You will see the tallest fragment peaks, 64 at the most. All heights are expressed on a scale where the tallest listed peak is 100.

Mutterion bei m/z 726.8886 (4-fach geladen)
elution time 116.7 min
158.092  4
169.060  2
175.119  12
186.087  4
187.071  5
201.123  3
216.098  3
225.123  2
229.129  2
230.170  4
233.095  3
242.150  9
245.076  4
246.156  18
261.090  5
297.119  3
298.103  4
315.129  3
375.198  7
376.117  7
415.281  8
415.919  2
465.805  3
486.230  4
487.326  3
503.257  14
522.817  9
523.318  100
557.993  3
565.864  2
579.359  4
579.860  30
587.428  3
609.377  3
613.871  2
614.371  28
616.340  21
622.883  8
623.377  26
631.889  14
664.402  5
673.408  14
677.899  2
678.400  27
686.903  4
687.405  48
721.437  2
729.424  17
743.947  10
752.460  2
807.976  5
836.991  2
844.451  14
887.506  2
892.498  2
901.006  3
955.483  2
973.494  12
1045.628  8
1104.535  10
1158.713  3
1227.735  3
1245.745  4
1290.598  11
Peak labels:
- 158.09: y1-NH3
- 169.06: internal-GE-H2O
- 175.12: y1
- 186.09: internal-QG
- 187.07: internal-GE
- 201.12: internal-IS
- 216.10: internal-SQ
- 229.13: y2-NH3
- 230.17: whole tag
- 233.10: internal-EM-CO
- 242.15: internal-QL
- 245.08: internal-ED
- 246.16: y2
- 261.09: internal-EM
- 297.12: internal-QGE-H2O
- 315.13: internal-QGE
- 375.20: y3
- 376.12: internal-MED
- 415.28: b3²⁺
- 465.81: b4²⁺
- 486.23: y4-NH3
- 503.26: y4
- 523.32: b5²⁺
- 579.86: b6²⁺
- 587.43: b1
- 614.37: b7-H2O²⁺
- 616.34: y5
- 623.38: b7²⁺
- 678.40: b8-H2O²⁺
- 687.41: b8²⁺
- 729.42: y6
- 743.95: b9²⁺
- 807.98: b10²⁺
- 844.45: y7
- 892.50: b12-NH3²⁺
- 901.01: b12²⁺
- 955.48: y8-H2O
- 973.49: y8
- 1045.63: b5
- 1104.54: y9
- 1158.71: b6
- 1227.74: b7-H2O
- 1245.75: b7
- 1290.60: y11
Proposed sequence: (tmt)-K(tmt)LETDISQLQGEMEDILQEAR
Posterior probability: 0.99
Not ruled out: -
Molecular formula: C118[13C]8H212N30[15N]2O43S
Share of listed intensity explained: 85%
Backbone bonds with an ion: 18 of 20

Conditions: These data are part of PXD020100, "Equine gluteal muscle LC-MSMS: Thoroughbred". organism=Equus caballus. Recorded for this sample: strain: Thoroughbred; material: gluteus medius muscle; mixed groups: 5 RER-susceptible and 5 control horses in one TMT11 multiplex. The protease used was trypsin. The instrument was Q Exactive HF.